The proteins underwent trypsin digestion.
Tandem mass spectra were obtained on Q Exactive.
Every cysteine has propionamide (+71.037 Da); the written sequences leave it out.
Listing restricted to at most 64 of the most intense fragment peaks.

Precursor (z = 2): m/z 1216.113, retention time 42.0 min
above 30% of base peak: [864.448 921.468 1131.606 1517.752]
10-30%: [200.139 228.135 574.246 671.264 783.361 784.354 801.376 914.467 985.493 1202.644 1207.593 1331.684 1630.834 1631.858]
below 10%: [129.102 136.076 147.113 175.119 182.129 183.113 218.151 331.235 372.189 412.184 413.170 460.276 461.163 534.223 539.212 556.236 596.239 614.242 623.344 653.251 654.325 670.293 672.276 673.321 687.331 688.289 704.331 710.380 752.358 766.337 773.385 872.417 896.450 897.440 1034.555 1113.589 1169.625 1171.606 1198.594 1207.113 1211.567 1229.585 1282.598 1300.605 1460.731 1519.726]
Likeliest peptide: QVSDSGGGLLGEEAPLGPGSYEIAK
Assignment confidence: highly likely, 90%
Alternatives: n/a
Calculated monoisotopic mass: 2430.1914 Da
Intensity explained: 80%
Bond coverage: 18 of 24
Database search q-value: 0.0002
Precursor neutral mass: 2430.211 Da
Assigned peaks:
y(1): 147.113
y(2): 218.151
y(3): 331.235
y(4): 460.276
y(5): 623.344
y(6): 710.380
y(8): 864.448
y(9): 921.468
y(10): 1034.555
y(11): 1131.606
y(12): 1202.644
y(13): 1331.684
y(14): 1460.731
y(15): 1517.752
y(16): 1630.834
b(2): 228.135
b(6): 574.246
b(8): 688.289
b(9): 801.376
b(10): 914.467
b(14): 1300.605
y(1)-H2O: 129.102
y(11)-H2O: 1113.589
b(4)-H2O: 412.184
b(4)-NH3: 413.170
b(6)-H2O: 556.236
b(7)-NH3: 614.242
b(8)-NH3: 671.264
b(9)-H2O: 783.361
b(9)-NH3: 784.354
b(10)-H2O: 896.450
b(10)-NH3: 897.440
b(13)-H2O: 1211.567
b(14)-H2O: 1282.598
a(2): 200.139
a(9): 773.385
parent-NH3++: 1207.593
int PGSYE: 534.223
imm(Y): 136.076